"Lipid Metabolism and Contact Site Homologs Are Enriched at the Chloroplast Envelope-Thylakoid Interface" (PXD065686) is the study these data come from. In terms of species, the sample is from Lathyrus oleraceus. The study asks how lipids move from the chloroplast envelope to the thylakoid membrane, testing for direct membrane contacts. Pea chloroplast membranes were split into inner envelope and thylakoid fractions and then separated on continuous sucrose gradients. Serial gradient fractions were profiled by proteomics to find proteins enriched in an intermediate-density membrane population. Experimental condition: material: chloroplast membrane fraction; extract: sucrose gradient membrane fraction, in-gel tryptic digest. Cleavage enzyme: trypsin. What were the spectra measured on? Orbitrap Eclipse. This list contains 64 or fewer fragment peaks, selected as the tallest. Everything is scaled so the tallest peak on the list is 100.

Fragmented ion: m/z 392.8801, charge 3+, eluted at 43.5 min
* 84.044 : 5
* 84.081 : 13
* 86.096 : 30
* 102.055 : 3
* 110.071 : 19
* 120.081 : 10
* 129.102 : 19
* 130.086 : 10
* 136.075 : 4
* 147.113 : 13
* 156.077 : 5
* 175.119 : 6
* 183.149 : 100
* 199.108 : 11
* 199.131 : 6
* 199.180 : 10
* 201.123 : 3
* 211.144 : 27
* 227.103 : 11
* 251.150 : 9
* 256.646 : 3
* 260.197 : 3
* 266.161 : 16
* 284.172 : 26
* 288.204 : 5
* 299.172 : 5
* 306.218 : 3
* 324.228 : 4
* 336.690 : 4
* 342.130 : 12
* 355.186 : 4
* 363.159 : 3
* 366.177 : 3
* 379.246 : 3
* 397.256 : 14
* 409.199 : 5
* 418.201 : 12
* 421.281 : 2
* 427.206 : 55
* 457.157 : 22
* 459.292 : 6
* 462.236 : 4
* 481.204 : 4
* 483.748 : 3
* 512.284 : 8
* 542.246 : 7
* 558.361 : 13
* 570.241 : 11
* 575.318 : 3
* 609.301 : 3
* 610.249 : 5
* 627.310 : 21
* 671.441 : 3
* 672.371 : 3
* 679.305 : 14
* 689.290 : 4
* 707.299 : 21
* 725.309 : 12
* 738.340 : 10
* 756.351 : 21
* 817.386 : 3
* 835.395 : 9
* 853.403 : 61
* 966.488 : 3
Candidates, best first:
  LPLPEDDLHK | 99%
Monoisotopic mass: 1175.6186 Da; Mass error: -0.1 ppm; Cleavages seen: 9 of 9; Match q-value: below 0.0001; Protein's organism: Pisum sativum
What each peak is:
* 84.044 : 5 Imm-E-H2O
* 84.081 : 13 Imm-K-NH3
* 86.096 : 30 Imm-L/I
* 102.055 : 3 Imm-E
* 110.071 : 19 Imm-H
* 120.081 : 10 unassigned
* 129.102 : 19 y1-H2O
* 130.086 : 10 y1-NH3
* 136.075 : 4 unassigned
* 147.113 : 13 y1
* 156.077 : 5 unassigned
* 175.119 : 6 unassigned
* 183.149 : 100 a2
* 199.108 : 11 int PE-CO
* 199.131 : 6 y3^2
* 199.180 : 10 unassigned
* 201.123 : 3 unassigned
* 211.144 : 27 b2
* 227.103 : 11 int PE
* 251.150 : 9 int LH
* 256.646 : 3 y4^2
* 260.197 : 3 unassigned
* 266.161 : 16 y2-H2O
* 284.172 : 26 y2
* 288.204 : 5 unassigned
* 299.172 : 5 unassigned
* 306.218 : 3 b3-H2O
* 324.228 : 4 b3
* 336.690 : 4 unassigned
* 342.130 : 12 int PED
* 355.186 : 4 y9^3
* 363.159 : 3 unassigned
* 366.177 : 3 int DLH
* 379.246 : 3 y3-H2O
* 397.256 : 14 y3
* 409.199 : 5 unassigned
* 418.201 : 12 y7-H2O^2
* 421.281 : 2 b4
* 427.206 : 55 y7^2
* 457.157 : 22 int PEDD
* 459.292 : 6 unassigned
* 462.236 : 4 unassigned
* 481.204 : 4 int DDLH
* 483.748 : 3 y8^2
* 512.284 : 8 y4
* 542.246 : 7 unassigned
* 558.361 : 13 unassigned
* 570.241 : 11 int PEDDL
* 575.318 : 3 unassigned
* 609.301 : 3 y5-H2O
* 610.249 : 5 unassigned
* 627.310 : 21 y5
* 671.441 : 3 unassigned
* 672.371 : 3 unassigned
* 679.305 : 14 unassigned
* 689.290 : 4 unassigned
* 707.299 : 21 int PEDDLH
* 725.309 : 12 unassigned
* 738.340 : 10 y6-H2O
* 756.351 : 21 y6
* 817.386 : 3 unassigned
* 835.395 : 9 y7-H2O
* 853.403 : 61 y7
* 966.488 : 3 y8